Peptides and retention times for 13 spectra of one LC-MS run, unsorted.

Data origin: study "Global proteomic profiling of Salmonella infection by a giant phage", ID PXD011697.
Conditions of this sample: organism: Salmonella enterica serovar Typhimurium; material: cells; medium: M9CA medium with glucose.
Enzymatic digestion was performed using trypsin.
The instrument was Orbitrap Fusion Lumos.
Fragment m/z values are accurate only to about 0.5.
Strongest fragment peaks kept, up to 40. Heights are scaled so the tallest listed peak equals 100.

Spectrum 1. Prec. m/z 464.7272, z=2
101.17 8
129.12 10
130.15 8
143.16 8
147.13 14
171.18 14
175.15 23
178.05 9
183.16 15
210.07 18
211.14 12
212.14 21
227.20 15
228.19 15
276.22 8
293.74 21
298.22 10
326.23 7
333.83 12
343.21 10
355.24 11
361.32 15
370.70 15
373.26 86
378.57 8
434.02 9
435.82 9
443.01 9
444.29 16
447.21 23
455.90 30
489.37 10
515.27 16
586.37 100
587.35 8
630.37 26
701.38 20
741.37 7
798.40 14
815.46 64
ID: LNDPQADR, firm, 99%
Peaks accounted for:
ion	m/z
y1	175.15
b2	228.19
y5^2	293.74
b3-NH3	326.23
b3	343.21
y3	361.32
parent-H2O^2	455.90
y4	489.37
y5	586.37
y5+i	587.35
y6	701.38
y7-NH3	798.40
y7	815.46
Elution time: 29.5 minutes

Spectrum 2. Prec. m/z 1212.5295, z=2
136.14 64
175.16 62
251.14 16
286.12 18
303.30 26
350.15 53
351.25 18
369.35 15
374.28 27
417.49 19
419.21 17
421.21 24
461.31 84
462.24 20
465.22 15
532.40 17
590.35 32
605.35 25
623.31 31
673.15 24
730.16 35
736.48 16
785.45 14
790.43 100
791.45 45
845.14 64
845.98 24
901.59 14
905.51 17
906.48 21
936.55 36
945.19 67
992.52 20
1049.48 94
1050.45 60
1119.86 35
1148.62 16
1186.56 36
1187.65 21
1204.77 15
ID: ADYADSLTENGTHGSDSLESAQR, firm, 99%
Peaks accounted for:
ion	m/z
imm Y	136.14
y1	175.16
y2-NH3	286.12
y2	303.30
b3	350.15
b3+i	351.25
y3	374.28
b4	421.21
y4	461.31
y4+i	462.24
y5	590.35
b6-H2O	605.35
b6	623.31
y13^2	673.15
y14^2	730.16
b7	736.48
y15-H2O^2	785.45
y7	790.43
y7+i	791.45
y16^2	845.14
y17^2	901.59
y8	905.51
y18^2	945.19
y9	992.52
y10	1049.48
y10+i	1050.45
y21^2	1119.86
y11	1186.56
y11+i	1187.65
Elution time: 50.6 minutes

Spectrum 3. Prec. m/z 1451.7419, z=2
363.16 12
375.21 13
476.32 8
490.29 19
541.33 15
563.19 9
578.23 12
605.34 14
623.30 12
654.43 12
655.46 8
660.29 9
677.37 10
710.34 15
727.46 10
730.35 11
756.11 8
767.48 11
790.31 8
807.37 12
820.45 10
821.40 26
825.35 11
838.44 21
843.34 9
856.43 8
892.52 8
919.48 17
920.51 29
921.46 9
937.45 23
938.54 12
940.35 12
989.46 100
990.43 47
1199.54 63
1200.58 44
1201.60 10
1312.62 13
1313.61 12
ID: FINTM[Oxidation]SQVPTITQLLPLPASEDDDLK, firm, 99%
Peaks accounted for:
ion	m/z
y3 or b3	375.21
b4	476.32
y4	490.29
y5 or b5-H2O	605.34
b5	623.30
b6	710.34
b7-H2O	820.45
y7 or b7-NH3	821.40
b7	838.44
y8	892.52
b8-H2O	919.48
b8-NH3	920.51
b8-NH3+i	921.46
b8	937.45
b8+i	938.54
y9	989.46
y9+i	990.43
y11	1199.54
y11+i	1200.58
y12	1312.62
y12+i	1313.61
Elution time: 98.4 minutes

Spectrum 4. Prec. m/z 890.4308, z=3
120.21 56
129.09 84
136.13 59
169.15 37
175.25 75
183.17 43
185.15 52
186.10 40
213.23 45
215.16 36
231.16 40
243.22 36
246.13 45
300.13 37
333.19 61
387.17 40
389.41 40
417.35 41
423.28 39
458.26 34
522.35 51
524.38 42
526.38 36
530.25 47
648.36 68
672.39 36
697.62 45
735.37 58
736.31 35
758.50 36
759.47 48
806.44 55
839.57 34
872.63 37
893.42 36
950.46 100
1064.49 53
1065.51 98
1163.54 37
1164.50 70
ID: IEKDWYTLMNVIVNGSASEADSAR, firm, 99%
Peaks accounted for:
ion	m/z
imm Y	136.13
y1	175.25
a2	215.16
b2	243.22
y2	246.13
y3	333.19
y6	648.36
b5	672.39
b11^2	697.62
y7	735.37
y7+i	736.31
y8	806.44
y9	893.42
y10	950.46
y11	1064.49
y12	1163.54
Elution time: 98.1 minutes

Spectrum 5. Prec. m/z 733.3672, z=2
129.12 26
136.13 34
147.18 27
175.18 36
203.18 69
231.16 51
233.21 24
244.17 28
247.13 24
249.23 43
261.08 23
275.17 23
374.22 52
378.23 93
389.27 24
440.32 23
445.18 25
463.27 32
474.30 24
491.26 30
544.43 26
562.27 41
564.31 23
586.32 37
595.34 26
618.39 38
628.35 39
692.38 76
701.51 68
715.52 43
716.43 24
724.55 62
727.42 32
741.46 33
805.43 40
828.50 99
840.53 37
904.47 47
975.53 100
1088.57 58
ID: MVM[Oxidation]LFTNSHTIR, good, 90% or M[Oxidation]VMLFTNSHTIR, speculative, 5%
Peaks accounted for under the best match:
ion	m/z
y1	175.18
a2	203.18
b2	231.16
b3	378.23
y3	389.27
a4	463.27
b4	491.26
y5-H2O	595.34
y10^2	618.39
parent-H2O^2	724.55
y6	727.42
y7	828.50
y8	975.53
y9	1088.57
Elution time: 61.4 minutes

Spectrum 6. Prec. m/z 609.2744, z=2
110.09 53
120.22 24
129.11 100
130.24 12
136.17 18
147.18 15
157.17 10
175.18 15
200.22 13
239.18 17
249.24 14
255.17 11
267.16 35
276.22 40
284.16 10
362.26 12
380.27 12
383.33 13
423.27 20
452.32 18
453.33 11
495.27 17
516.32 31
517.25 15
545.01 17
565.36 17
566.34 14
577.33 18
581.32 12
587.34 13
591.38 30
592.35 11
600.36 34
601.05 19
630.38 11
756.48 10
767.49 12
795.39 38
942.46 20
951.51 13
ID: HELDANDFKE, firm, 99%
Peaks accounted for:
ion	m/z
imm F	120.22
a2	239.18
b2-H2O	249.24
b2	267.16
y2	276.22
b3-H2O	362.26
b3	380.27
y3	423.27
b4	495.27
parent-H2O^2	600.36
b7	795.39
b8	942.46
y8	951.51
Elution time: 43.7 minutes

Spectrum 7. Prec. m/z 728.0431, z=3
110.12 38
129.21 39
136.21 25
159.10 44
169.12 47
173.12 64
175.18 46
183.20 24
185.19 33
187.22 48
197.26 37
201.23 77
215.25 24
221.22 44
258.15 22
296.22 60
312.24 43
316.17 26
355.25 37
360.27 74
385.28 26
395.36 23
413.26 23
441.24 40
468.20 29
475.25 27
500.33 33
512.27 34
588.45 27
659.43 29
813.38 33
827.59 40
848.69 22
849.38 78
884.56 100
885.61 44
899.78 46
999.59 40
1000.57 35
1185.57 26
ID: LSLATPVDEAWDGPAALDGKR, firm, 99%
Peaks accounted for:
ion	m/z
imm W	159.10
a2	173.12
y1	175.18
b2-H2O	183.20
b2	201.23
b3-H2O	296.22
y3	360.27
b4	385.28
y4	475.25
y10^2	500.33
y5	588.45
y6	659.43
y8	827.59
y16^2	849.38
y9	884.56
y9+i	885.61
y17^2	899.78
y10	999.59
y11	1185.57
Elution time: 74.6 minutes

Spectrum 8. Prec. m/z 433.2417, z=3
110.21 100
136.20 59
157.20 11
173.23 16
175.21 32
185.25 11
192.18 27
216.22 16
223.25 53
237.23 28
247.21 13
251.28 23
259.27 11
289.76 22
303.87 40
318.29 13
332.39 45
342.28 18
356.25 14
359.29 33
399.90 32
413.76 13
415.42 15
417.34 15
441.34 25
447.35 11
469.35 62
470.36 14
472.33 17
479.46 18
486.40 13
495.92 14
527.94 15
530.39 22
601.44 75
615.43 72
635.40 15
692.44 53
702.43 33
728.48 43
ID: RQALHGYLPSR, firm, 99%
Peaks accounted for:
ion	m/z
imm H	110.21
imm Y	136.20
y1-H2O	157.20
y1	175.21
b5^2	303.87
y5^2	318.29
b6^2	332.39
y3-NH3	342.28
b3	356.25
y3	359.29
b7^2	413.76
y7^2	415.42
a4	441.34
b4	469.35
y4	472.33
y5	635.40
y6	692.44
Elution time: 42.7 minutes

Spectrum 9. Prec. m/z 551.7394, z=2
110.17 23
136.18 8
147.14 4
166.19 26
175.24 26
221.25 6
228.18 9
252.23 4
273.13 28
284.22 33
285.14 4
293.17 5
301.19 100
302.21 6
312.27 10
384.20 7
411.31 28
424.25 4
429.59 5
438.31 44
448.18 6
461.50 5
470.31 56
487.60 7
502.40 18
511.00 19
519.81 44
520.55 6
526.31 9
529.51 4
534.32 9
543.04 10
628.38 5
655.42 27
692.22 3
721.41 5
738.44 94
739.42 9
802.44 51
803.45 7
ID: YHM[Oxidation]EDVHR, firm, 99%
Peaks accounted for:
ion	m/z
imm H	110.17
y1	175.24
a2	273.13
b2	301.19
y2	312.27
y3	411.31
b3	448.18
y7^2	470.31
y4	526.31
parent-H2O^2	543.04
y5	655.42
b5	692.22
y6	802.44
y6+i	803.45
Elution time: 29.6 minutes

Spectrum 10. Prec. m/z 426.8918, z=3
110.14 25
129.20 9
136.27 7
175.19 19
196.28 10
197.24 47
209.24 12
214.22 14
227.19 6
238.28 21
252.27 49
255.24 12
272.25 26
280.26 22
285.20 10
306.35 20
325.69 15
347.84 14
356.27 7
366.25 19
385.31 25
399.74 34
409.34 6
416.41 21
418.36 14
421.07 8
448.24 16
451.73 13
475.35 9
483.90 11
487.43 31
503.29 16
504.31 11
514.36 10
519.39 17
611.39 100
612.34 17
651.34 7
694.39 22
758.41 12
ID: QLAAHM[Oxidation]PEIPR, firm, 99%
Peaks accounted for:
ion	m/z
imm H	110.14
y1	175.19
a2	214.22
b5-H2O^2	252.27
y2-NH3	255.24
y2	272.25
a3	285.20
y5^2	306.35
b6-H2O^2	325.69
a4	356.27
b4-H2O	366.25
y3	385.31
parent-H2O^3	421.07
y8^2	483.90
b5-H2O	503.29
y4	514.36
y9^2	519.39
y5	611.39
y5+i	612.34
b6-NH3	651.34
y6	758.41
Elution time: 46.7 minutes

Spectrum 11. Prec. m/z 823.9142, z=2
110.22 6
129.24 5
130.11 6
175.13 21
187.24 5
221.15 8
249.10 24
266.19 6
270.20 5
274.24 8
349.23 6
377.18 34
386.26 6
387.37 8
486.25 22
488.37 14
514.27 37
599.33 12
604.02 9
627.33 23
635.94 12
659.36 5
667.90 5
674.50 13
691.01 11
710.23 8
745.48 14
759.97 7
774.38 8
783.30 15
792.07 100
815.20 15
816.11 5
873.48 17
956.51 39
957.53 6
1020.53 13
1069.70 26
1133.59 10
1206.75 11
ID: [Gln->pyro-Glu]-QHQHLM[Oxidation]QAWTIVR, firm, 99%
Peaks accounted for:
ion	m/z
imm H	110.22
y1	175.13
a2	221.15
b2	249.10
y2	274.24
a3	349.23
b3	377.18
y3	387.37
a4	486.25
y4	488.37
b4	514.27
a5	599.33
b5	627.33
y10^2	635.94
y5	674.50
y11-H2O^2	691.01
y6	745.48
b6	774.38
parent-H2O^2	815.20
y7	873.48
b8-NH3	956.51
b8-NH3+i	957.53
y8	1020.53
y9	1133.59
Elution time: 55.3 minutes

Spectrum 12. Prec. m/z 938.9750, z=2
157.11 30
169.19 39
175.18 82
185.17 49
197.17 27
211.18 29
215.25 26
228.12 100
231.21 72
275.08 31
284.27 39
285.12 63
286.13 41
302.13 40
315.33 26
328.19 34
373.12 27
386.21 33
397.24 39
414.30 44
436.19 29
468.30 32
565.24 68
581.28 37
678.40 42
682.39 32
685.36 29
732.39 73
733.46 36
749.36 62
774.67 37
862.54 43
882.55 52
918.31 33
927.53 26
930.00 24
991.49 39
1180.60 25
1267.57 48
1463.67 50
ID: VQGEPVSGQLSLTGSFDR, firm, 99%
Peaks accounted for:
ion	m/z
y1-H2O	157.11
y1	175.18
b2-NH3	211.18
b2	228.12
b3	285.12
b4-NH3	397.24
b4	414.30
y5	581.28
y6	682.39
y14^2	732.39
y8 or b9	882.55
parent-H2O^2	930.00
y11	1180.60
y12	1267.57
y14	1463.67
Elution time: 70.7 minutes

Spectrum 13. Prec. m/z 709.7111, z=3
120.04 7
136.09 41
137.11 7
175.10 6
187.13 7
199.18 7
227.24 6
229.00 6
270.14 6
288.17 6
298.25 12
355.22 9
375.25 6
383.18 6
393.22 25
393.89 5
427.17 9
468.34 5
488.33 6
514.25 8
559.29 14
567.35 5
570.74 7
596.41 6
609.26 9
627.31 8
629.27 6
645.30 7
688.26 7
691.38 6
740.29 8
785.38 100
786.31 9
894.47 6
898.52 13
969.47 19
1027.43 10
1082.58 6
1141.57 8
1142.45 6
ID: ESVESILGETLALPEALAER, firm, 99%
Peaks accounted for:
ion	m/z
y1	175.10
a3	288.17
b3-H2O	298.25
y3	375.25
y7^2	393.22
b4-H2O	427.17
y4	488.33
y5	559.29
b11-H2O^2	570.74
b6-H2O	627.31
b6	645.30
y6	688.26
b7-H2O	740.29
y7	785.38
y7+i	786.31
y8	898.52
y9	969.47
b10-H2O	1027.43
y10	1082.58
Elution time: 118.6 minutes